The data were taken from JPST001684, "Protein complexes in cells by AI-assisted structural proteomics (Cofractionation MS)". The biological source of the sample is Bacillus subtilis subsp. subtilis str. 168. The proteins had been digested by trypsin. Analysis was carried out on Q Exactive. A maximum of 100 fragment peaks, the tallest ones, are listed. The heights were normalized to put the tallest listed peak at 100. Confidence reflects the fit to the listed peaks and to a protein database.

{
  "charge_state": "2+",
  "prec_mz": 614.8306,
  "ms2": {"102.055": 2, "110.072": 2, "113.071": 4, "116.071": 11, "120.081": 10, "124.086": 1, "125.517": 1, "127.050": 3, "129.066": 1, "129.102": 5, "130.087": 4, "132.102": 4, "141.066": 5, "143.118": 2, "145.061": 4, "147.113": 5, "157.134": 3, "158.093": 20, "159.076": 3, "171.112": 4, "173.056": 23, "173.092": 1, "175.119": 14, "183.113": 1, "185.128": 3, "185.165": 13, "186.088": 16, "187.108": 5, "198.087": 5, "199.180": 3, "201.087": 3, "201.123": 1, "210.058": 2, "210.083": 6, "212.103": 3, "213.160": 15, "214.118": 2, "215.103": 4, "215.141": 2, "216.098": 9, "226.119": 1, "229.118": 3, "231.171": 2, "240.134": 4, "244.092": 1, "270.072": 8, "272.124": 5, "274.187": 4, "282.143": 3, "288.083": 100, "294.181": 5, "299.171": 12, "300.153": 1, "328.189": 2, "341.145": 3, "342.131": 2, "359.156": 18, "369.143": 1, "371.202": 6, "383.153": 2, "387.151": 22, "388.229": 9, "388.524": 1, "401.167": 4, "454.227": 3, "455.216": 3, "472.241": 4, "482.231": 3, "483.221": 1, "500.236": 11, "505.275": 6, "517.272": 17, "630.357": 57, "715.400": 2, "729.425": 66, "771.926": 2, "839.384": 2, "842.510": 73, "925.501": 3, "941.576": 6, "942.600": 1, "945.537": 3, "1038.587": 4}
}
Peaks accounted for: 175.119 -> y1 +R | 274.187 -> y2 +V | 388.229 -> y3 +N | 517.272 -> y4 +E | 630.357 -> y5 +L | 729.425 -> y6 +V | 842.510 -> y7 +L | 941.576 -> y8 +V | 173.056 -> b2 +DG | 288.083 -> b3 +D | 387.151 -> b4 +V | 500.236 -> b5 +L | 158.093 -> y1-NH3 | 371.202 -> y3-NH3 | 1038.587 -> y9-H2O | 270.072 -> b3-H2O | 369.143 -> b4-H2O | 145.061 -> a2 | 359.156 -> a4 | 472.241 -> a5 | 185.165 -> int. VL-CO | 187.108 -> int. DV-CO | 213.160 -> int. VL | 214.118 -> int. NV | 215.103 -> int. DV | 216.098 -> int. EN-CO | 244.092 -> int. EN | 272.124 -> int. GDV | 328.189 -> int. DVL | 102.055 -> imm E
Sequence: DGDVLVLENVR
Match confidence: very high
Modified residues: none
Error: +0.6 ppm
Bonds covered: 9 of 10
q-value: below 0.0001
Source protein: Phosphoglycerate kinase (pgk, P40924)
Taxon: Bacillus subtilis
Observed mass: 1227.647 Da